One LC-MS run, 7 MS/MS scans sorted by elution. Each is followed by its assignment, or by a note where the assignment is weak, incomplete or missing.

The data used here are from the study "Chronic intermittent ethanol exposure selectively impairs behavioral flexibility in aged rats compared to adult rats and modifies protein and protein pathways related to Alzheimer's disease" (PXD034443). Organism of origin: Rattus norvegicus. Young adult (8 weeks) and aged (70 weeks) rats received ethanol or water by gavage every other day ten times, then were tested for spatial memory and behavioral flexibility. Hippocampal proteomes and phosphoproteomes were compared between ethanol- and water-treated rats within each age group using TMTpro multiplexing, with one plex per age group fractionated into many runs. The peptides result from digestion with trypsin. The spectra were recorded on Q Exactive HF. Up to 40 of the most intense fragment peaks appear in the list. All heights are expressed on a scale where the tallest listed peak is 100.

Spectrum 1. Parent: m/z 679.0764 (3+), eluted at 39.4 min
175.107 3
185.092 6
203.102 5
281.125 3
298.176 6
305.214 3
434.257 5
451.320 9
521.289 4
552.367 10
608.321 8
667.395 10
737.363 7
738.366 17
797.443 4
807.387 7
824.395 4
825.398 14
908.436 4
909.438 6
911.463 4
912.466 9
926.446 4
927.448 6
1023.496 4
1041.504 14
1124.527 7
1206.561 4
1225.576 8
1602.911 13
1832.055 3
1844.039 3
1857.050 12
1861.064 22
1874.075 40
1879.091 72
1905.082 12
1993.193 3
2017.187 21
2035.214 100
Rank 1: [TMTpro]-EGIREETVPLRK[TMTpro] - 60%
Labelled peaks:
2035.214	prec
451.320	y1
434.257	b1
305.214	cleaved tag

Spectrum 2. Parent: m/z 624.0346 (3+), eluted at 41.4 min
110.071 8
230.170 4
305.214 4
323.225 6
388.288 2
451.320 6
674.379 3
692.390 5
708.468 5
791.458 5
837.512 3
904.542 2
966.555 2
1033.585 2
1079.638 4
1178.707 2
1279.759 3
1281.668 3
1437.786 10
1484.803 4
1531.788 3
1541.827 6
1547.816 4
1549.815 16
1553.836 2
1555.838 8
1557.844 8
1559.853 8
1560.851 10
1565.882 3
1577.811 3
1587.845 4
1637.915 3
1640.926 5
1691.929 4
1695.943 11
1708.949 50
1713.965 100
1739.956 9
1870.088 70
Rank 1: [TMTpro]-GASATVLEETRK[TMTpro] - 90%
Labelled peaks:
1870.088	prec
451.320	y1
708.468	y3
791.458	b6
692.390	b5
1079.638	y6
305.214	cleaved tag
837.512	y4
674.379	b5-H2O
1279.759	y8
904.542	b7
966.555	y5
1033.585	b8
1178.707	y7

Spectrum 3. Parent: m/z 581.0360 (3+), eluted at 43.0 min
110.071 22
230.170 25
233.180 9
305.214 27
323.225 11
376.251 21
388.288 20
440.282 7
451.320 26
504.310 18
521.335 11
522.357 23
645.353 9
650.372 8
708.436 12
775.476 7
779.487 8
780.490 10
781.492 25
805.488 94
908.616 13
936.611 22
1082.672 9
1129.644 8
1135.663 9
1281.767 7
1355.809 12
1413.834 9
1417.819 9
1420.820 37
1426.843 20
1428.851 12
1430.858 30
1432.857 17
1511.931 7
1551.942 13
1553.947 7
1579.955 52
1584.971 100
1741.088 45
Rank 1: [TMTpro]-AQK[TMTpro]PWAK[TMTpro] - 99%
Labelled peaks:
805.488	y4
1741.088	prec
305.214	cleaved tag
451.320	y1
522.357	y2
936.611	b3
376.251	b1
504.310	b2
908.616	a3
708.436	y3

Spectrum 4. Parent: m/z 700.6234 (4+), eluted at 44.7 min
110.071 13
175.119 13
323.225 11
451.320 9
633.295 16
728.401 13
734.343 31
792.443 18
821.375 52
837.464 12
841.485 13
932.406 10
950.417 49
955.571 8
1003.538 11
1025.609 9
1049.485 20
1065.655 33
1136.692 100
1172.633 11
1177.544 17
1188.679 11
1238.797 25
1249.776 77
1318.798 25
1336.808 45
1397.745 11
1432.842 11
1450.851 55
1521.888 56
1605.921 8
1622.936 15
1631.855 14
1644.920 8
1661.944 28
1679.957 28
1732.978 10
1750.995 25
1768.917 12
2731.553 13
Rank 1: [TMTpro]-K[TMTpro]AEGAALSNATGAVESTSQAGDR - 99%
Labelled peaks:
1136.692	b6
1249.776	b7
1521.888	b10
1450.851	b9
821.375	y8
950.417	y9
1336.808	b8
1065.655	b5
734.343	y7
1661.944	b12-H2O
1679.957	b12
1318.798	b8-H2O
1750.995	b13
1049.485	y10
1177.544	y12
633.295	y6
1622.936	b11
175.119	y1
1432.842	b9-H2O
1732.978	b13-H2O
932.406	y9-H2O
1605.921	b11-NH3

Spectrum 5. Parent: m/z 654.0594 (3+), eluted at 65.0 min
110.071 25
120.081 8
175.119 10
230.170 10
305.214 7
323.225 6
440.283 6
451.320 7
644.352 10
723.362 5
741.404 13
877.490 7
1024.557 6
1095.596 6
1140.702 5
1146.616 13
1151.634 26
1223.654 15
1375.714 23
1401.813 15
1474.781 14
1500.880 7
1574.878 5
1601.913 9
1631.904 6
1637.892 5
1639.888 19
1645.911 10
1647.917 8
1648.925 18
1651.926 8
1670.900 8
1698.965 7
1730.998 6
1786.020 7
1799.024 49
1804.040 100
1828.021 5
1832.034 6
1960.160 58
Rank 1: [TMTpro]-K[TMTpro]GAAFGFNVIATR - 90%
Labelled peaks:
1960.160	prec
1401.813	b8
1223.654	y12
175.119	y1
120.081	imm(F)
1500.880	b9
305.214	cleaved tag
877.490	y8
1095.596	y10
1024.557	y9
1140.702	b6

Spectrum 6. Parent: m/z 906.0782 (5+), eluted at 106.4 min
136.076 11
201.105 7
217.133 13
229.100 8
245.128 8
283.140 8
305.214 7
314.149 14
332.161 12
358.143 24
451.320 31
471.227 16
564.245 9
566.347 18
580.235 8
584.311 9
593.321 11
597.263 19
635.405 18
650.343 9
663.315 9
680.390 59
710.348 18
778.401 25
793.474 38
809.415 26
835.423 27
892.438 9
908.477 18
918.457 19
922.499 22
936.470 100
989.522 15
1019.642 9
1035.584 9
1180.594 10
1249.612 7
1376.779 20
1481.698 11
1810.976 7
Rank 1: [TMTpro]-SGGSGQGTPFSYSVPGQANEIVLLEAGLEPMELLINDK[TMTpro] - 90%
Labelled peaks:
936.470	b8
680.390	y3
793.474	y4
451.320	y1
835.423	b7
778.401	b6
358.143	int EPM
1376.779	y9
918.457	b8-H2O
597.263	int PGQANE
566.347	y2
908.477	a8
471.227	int LEPM
314.149	int PFS-H2O
217.133	int PF-CO
332.161	int PFS
593.321	b4
136.076	imm(Y)
1180.594	b10
650.343	b5
584.311	int PMELL
1019.642	y6
283.140	int PGQ
229.100	int PM
245.128	int PF
201.105	int PM-CO
1249.612	b11-H2O
305.214	cleaved tag

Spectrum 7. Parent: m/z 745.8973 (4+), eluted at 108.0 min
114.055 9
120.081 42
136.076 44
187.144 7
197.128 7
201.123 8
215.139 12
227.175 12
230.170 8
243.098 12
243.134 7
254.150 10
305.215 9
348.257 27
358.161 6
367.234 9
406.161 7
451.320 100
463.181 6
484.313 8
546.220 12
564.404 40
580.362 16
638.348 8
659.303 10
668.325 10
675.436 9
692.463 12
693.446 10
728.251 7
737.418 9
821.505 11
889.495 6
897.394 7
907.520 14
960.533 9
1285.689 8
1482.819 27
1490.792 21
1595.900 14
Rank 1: [Acetyl]-AEYGTLLQDLTNNITLEDLEQLK[TMTpro] - 90%
Labelled peaks:
451.320	y1
136.076	imm(Y)
564.404	y2
1490.792	prec^2+
692.463	y3
546.220	b5-H2O
215.139	int TL
227.175	int LL
243.098	b2
821.505	y4
659.303	b6-H2O
305.215	cleaved tag
675.436	y3-NH3
114.055	b1
197.128	int TL-H2O
187.144	int TL-CO
243.134	int LE
406.161	b3
463.181	b4
358.161	int LED